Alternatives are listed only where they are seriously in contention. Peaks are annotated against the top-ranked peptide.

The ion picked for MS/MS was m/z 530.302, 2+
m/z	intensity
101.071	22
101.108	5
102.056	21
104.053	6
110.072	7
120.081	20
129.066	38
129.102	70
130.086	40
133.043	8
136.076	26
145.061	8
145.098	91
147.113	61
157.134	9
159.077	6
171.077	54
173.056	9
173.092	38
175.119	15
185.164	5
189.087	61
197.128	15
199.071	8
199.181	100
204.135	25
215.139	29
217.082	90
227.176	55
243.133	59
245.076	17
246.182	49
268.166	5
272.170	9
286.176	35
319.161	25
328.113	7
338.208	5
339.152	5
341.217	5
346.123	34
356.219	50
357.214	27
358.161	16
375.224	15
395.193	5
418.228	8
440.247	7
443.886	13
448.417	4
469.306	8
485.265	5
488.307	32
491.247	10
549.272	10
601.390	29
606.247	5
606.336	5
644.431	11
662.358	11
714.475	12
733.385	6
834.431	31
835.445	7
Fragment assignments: 101.108 -> imm K; 102.056 -> imm E; 129.102 -> y1-H2O; 130.086 -> y1-NH3; 147.113 -> y1; 189.087 -> a2; 199.071 -> b2-H2O; 217.082 -> b2; 246.182 -> y2; 328.113 -> b3-H2O; 338.208 -> internal EII-H2O; 346.123 -> b3; 356.219 -> internal EII; 357.214 -> y3-H2O; 358.161 -> internal DEI; 375.224 -> y3; 469.306 -> internal EIIL; 488.307 -> y4; 601.390 -> y5; 714.475 -> y6
Best match: TDEIILEVK, probability 99%
Molecular formula: C47H82N10O17
Explained intensity: 42%
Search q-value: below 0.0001
From protein: ABC transporter ATP-binding protein (oppD, A0A0B7GUI8)
Protein positions: 6-14
Neutral mass: 1058.589 Da

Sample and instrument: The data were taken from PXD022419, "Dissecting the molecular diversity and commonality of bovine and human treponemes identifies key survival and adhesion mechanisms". Recorded for this sample: material: cell pellet. Digested with trypsin. The mass spectrometer was Q Exactive.